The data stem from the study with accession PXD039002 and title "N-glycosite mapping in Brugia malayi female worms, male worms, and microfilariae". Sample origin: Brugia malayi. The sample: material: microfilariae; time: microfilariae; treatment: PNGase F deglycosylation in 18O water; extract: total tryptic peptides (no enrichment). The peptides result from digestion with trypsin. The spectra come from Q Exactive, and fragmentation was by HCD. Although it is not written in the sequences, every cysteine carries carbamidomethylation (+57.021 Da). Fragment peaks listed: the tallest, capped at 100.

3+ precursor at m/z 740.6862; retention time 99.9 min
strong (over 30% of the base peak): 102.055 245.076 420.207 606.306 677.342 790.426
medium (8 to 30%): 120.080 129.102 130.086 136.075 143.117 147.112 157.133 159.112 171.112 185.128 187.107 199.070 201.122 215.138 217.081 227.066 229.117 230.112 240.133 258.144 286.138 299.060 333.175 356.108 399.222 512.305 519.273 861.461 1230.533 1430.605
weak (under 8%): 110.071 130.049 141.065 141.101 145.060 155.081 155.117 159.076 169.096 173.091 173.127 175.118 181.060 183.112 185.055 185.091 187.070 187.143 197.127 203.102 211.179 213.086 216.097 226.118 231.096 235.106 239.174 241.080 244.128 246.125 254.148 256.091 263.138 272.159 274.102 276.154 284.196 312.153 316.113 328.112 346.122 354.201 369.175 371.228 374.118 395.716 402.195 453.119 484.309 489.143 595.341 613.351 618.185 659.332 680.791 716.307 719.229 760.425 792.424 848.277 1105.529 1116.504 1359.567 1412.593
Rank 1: LGLDITEDEEDEAIASVSGEK
Chance of being right: 99%
Could also be: n/a
Mods: none
Monoisotopic mass: 2219.0329 Da
Precursor error: +1.7 ppm
Explained intensity: 78%
Bond coverage: 16 of 20
From protein: Heat shock protein 90 (bma-hsp-90, A0A0H5S7Y7)
Position in protein: 676-696
Species: Brugia malayi
Order not shown by the fragments: L1-G2, E7-E10
Identified fragments: E immonium at 102.06, y1-H2O at 129.10, y1-NH3 at 130.09, internal AS-H2O at 141.07, a2 at 143.12, internal SG at 145.06, y1 at 147.11, internal AI-CO at 157.13, internal AS at 159.08, internal SV-CO at 159.11, internal SV-H2O at 169.10, b2 at 171.11, internal AI at 185.13, internal GE at 187.07, internal SV at 187.11, internal IT-CO at 187.14, internal IT-H2O at 197.13, internal LD-CO at 201.12, internal TE-CO at 203.10, internal TE-H2O at 213.09, internal IT at 215.14, internal ED-CO at 217.08, internal VSG-H2O at 226.12, internal ED-H2O at 227.07, internal LD at 229.12, internal TE at 231.10, internal VSG at 244.13, internal ED at 245.08, internal IAS-H2O at 254.15, internal SGE-H2O at 256.09, y2-H2O at 258.14, internal IAS at 272.16, internal SGE at 274.10, y2 at 276.15, b3 at 284.20, internal GLD at 286.14, internal DEA at 316.11, internal TED-H2O at 328.11, y3 at 333.18, internal TED at 346.12, internal EDE-H2O at 356.11, a4 at 371.23, internal EDE at 374.12, y8^2+ at 395.72, b4 at 399.22, y4-H2O at 402.20, y4 at 420.21, a5 at 484.31, internal DEED at 489.14, b5 at 512.31, y5 at 519.27, b6-H2O at 595.34, y6 at 606.31, b6 at 613.35, y7-H2O at 659.33, y7 at 677.34, y8 at 790.43, y9 at 861.46, y11 at 1105.53, b11 at 1230.53, b12 at 1359.57, b13-H2O at 1412.59, b13 at 1430.61